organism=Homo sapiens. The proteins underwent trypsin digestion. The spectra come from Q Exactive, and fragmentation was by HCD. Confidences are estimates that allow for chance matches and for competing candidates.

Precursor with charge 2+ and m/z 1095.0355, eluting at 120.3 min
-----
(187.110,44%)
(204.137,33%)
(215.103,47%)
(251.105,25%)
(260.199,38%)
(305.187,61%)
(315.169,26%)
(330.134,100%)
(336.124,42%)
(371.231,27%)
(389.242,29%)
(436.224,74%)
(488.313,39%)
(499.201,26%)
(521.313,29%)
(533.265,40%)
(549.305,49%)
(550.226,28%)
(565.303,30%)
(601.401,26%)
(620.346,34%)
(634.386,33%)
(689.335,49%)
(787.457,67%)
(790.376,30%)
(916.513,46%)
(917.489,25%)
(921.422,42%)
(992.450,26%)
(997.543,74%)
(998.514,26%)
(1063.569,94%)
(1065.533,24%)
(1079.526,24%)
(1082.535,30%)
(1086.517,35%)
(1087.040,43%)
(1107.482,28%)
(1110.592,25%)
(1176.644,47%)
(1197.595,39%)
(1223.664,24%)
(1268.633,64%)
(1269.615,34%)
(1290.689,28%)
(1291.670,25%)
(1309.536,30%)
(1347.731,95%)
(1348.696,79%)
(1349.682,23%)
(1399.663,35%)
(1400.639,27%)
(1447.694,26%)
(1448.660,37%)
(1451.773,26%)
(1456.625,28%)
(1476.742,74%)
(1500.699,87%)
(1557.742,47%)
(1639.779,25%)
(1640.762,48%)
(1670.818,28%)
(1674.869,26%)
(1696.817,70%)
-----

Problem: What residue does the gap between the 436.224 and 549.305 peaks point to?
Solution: Here the gap is 113.081, a match for leucine or isoleucine (L/I) with its residue mass of 113.084.

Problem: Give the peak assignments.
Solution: y2-17 at 187.110; y2 at 204.137; y3 at 305.187; b3 at 315.169; y4 at 436.224; y10-17^2+ at 533.265; y5 at 549.305; y6 at 620.346; b6 at 689.335; b7 at 790.376; b8 at 921.422; b9 at 992.450; y10-17 at 1065.533; y10 at 1082.535; parent-17^2+ at 1086.517; b10 at 1107.482; y11 at 1197.595; y12 at 1268.633; b12 at 1309.536; y13 at 1399.663; b13 at 1456.625; y14 at 1500.699; b15 at 1640.762; y16-18 at 1696.817

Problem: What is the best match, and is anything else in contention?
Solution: {"KADC[Carbamidomethyl]TITMADSDFLALMTGK": "99%"}

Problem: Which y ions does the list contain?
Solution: y2, y3, y4, y5, y6, y10, y11, y12, y13 and y14.

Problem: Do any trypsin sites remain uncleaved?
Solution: 1, after K1.

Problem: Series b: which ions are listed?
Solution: b3, b6, b7, b8, b9, b10, b12, b13 and b15.

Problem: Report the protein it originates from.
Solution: Sterol carrier protein 2 (SCP2, P22307), residues 492 to 511.